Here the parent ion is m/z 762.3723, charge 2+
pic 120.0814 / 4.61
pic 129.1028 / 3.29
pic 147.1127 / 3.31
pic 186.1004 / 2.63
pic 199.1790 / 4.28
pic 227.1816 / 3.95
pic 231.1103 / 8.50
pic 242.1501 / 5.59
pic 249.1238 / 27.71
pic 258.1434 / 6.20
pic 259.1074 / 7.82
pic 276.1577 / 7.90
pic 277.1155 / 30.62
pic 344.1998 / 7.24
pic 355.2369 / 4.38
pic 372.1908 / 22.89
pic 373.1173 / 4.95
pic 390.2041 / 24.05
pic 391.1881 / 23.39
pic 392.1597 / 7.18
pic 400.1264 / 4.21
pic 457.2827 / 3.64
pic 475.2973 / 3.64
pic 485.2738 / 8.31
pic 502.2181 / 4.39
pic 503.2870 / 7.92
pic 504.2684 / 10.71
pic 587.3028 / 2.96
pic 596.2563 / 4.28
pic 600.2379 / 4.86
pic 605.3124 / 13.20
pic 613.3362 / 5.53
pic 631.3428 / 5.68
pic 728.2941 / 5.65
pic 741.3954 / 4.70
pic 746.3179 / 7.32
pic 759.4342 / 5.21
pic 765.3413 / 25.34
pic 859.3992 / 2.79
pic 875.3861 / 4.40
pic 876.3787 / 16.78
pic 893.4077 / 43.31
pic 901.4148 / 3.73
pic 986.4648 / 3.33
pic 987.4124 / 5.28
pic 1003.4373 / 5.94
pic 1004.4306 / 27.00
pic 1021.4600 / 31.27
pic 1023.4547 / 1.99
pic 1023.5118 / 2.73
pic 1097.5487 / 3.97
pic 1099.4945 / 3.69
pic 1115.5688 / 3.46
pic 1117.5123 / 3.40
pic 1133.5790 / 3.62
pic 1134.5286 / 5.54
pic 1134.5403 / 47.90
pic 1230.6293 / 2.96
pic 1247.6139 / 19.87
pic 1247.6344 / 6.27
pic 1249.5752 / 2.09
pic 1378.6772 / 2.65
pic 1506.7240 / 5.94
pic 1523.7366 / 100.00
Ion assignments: 120.0814 = imm F, 129.1028 = y(1)-H2O, 147.1127 = y(1), 242.1501 = internal LQ, 249.1238 = a(2), 258.1434 = y(2)-H2O, 259.1074 = b(2)-H2O, 276.1577 = y(2), 277.1155 = b(2), 355.2369 = internal LLQ, 372.1908 = b(3)-H2O, 390.2041 = b(3), 391.1881 = y(3), 485.2738 = b(4)-H2O, 503.2870 = b(4), 504.2684 = y(4), 587.3028 = y(5)-H2O, 605.3124 = y(5), 613.3362 = b(5)-H2O, 631.3428 = b(5), 741.3954 = b(6)-H2O, 765.3413 = y(6), 875.3861 = y(7)-H2O, 876.3787 = y(7)-NH3, 893.4077 = y(7), 901.4148 = b(7)-H2O, 1003.4373 = b(8)-NH3, 1004.4306 = y(8)-NH3, 1021.4600 = y(8), 1115.5688 = b(9)-H2O, 1117.5123 = y(9)-NH3, 1133.5790 = b(9), 1134.5403 = y(9), 1247.6344 = y(10), 1523.7366 = parent
Candidate peptides:
* EFLLQQC(+57.02)TLDEK - 0.99
Mods: carbamidomethylation on C7; Molecular formula: C66H106N16O23S; Precursor mass error: -2.4 ppm; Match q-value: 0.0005

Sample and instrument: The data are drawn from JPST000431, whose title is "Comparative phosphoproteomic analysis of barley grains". Sample details: organism: Hordeum vulgare; material: seed embryo; extract: phosphopeptide enrichment (HAMMOC). The protein sample was treated with trypsin for digestion. Spectra from TripleTOF 5600.